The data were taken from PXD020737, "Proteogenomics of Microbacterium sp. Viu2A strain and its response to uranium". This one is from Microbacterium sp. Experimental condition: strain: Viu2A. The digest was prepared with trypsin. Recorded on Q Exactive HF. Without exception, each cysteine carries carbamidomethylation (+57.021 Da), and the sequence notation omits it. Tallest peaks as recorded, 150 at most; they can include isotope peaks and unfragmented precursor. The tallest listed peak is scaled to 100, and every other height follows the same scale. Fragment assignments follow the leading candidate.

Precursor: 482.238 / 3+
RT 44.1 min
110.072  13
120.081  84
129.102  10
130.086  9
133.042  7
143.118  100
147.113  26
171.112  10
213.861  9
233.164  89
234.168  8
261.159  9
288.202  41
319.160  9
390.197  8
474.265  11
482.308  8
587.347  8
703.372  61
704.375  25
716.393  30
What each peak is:
  143.118 a2
  120.081 Imm-F
  147.113 y1
  110.072 Imm-H
  129.102 y1-H2O
  171.112 b2
  130.086 y1-NH3
  319.160 y3
  390.197 y4
  133.042 Imm-C(cam)
Ranked matches:
- GIVCGAHNFVAGDK 90%
PTMs: only the fixed ones
Elemental formula: C62H97N19O19S
Backbone bonds with an ion: 4 of 13
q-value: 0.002
Source protein: Phenylalanine--tRNA ligase beta subunit (pheT, A0AAJ5VDG8)
Measured neutral mass: 1443.692 Da
Order not shown by the fragments: G1-I2, V3-V10, G12-D13